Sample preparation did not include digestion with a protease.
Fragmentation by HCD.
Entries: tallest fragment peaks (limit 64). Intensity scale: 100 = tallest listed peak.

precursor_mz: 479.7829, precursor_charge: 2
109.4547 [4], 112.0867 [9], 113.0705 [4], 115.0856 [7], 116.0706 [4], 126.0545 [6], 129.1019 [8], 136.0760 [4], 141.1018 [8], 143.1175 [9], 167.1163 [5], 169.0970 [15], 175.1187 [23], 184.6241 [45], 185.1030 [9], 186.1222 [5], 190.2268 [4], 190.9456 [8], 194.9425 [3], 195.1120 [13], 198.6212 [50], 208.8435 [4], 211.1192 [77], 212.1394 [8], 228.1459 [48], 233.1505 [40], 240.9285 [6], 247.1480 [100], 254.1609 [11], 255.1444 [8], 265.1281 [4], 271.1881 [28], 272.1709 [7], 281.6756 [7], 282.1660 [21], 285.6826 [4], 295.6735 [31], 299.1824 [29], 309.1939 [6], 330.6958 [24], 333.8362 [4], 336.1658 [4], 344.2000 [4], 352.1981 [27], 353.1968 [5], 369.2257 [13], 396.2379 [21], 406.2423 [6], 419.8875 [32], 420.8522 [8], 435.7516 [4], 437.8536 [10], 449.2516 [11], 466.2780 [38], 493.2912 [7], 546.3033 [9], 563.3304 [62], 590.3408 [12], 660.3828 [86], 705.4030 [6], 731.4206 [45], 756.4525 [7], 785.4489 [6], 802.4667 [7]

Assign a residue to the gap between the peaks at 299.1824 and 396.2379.
A gap of 97.0555 fits proline (P), residue mass 97.0528.

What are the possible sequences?
ARAPPPPRP
ID confidence: very high
Alternative assignments: none close

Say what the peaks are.
y1 (116.0706), y2 (272.1709), y3 (369.2257), y4 (466.2780), y5 (563.3304), y5++ (282.1660), y6 (660.3828), y6++ (330.6958), y7 (731.4206), b2 (228.1459), b3 (299.1824), b4 (396.2379), b4++ (198.6212), b5 (493.2912), b5++ (247.1480), b6 (590.3408), b6++ (295.6735), b7++ (344.2000), y2-H2O (254.1609), y2-NH3 (255.1444), y3-NH3 (352.1981), y4-NH3 (449.2516), y5-NH3 (546.3033), y8-NH3++ (435.7516), b2-NH3 (211.1192), a3 (271.1881), int(AP-CO) (141.1018), int(PP-CO) (167.1163), int(AP) (169.0970), int(PP) (195.1120), R-NH3 immonium (112.0867)

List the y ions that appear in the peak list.
y1, y2, y3, y4, y5, y6 and y7.

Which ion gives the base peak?
m/z 247.1480 corresponds to b5++, i.e. the first 5 residues (ARAPP), charge 2+.

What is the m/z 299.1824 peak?
The signal at m/z 299.1824 corresponds to b3, namely the first 3 residues (ARA), charge 1+.